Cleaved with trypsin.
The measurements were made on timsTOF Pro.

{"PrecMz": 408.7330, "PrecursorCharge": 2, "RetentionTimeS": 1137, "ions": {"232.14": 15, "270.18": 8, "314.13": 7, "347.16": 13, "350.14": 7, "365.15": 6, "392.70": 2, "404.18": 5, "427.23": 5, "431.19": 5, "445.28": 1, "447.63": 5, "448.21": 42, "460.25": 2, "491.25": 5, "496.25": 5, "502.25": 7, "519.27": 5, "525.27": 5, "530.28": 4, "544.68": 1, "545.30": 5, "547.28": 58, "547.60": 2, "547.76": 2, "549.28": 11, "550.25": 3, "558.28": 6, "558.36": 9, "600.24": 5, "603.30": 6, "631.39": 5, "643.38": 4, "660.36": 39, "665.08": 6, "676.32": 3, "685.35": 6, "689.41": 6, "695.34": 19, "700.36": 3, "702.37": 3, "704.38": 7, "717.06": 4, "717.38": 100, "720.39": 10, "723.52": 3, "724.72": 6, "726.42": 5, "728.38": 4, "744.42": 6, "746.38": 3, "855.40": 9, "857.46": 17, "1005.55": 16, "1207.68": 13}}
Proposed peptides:
- VGLVTDGR (secure, 99%)
Formula: C34H61N11O12
Precursor error: +1.6 ppm
Share of listed intensity explained: 51%
Backbone bonds with an ion: 6 of 7
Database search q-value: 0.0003
Observed mass: 815.451 Da
Residues whose order the peaks leave open: G7-R8
Assigned peaks: 232.14 -> y2 | 270.18 -> b3 | 347.16 -> y3 | 431.19 -> y4-NH3 | 448.21 -> y4 | 547.28 -> y5 | 660.36 -> y6 | 700.36 -> y7-NH3 | 717.38 -> y7